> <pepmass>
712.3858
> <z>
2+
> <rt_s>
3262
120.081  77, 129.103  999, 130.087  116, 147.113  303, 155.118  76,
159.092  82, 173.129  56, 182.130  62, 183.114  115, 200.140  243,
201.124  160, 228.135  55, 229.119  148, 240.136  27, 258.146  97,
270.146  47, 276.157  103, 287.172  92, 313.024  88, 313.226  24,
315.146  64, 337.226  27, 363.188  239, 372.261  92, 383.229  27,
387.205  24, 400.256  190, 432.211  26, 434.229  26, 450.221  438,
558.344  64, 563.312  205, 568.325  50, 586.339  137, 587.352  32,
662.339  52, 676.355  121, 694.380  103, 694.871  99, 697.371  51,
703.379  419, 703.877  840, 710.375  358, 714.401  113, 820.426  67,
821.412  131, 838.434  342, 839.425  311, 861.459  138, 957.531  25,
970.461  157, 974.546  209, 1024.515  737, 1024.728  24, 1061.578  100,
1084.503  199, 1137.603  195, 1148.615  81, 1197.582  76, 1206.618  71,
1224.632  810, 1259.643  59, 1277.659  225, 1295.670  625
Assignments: 129.10: y1-H2O | 703.88: precursor-NH3++ | 1224.63: y10 | 1024.52: y8 | 1295.67: y11 | 450.22: y4 | 703.38: precursor-H2O++ | 710.38: y6 | 838.43: y7 | 147.11: y1 | 200.14: b2 | 363.19: y3 | 1277.66: b11 | 974.55: b8 | 563.31: y5 | 1137.60: y9 | 400.26: b4 | 201.12: internal SL | 861.46: b7 | 586.34: b5 | 821.41: y7-NH3 | 130.09: y1-NH3 | 183.11: b2-NH3 | 714.40: b6 | 276.16: y2 | 1061.58: b9 | 258.15: y2-H2O | 287.17: b3 | 372.26: a4 | 159.09: W immonium | 1148.62: b10 | 120.08: F immonium | 1206.62: y10-H2O | 820.43: y7-H2O | 558.34: a5 | 315.15: internal WQ | 182.13: b2-H2O | 1259.64: b11-H2O | 173.13: internal SL-CO | 697.37: b6-NH3 | 568.33: b5-H2O | 270.15: b3-NH3 | 383.23: b4-NH3 | 432.21: y4-H2O | 957.53: b8-NH3 | 387.21: internal SLW
Potential peptides: {"KASLWQFLSSEK": "very strong, 99%"}
Mods: none
Mass error: +4.4 ppm
Intensity explained: 85%
Residues whose order the peaks leave open: none

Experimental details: Sample species: Homo sapiens. Digest: trypsin. The fragments were produced by HCD.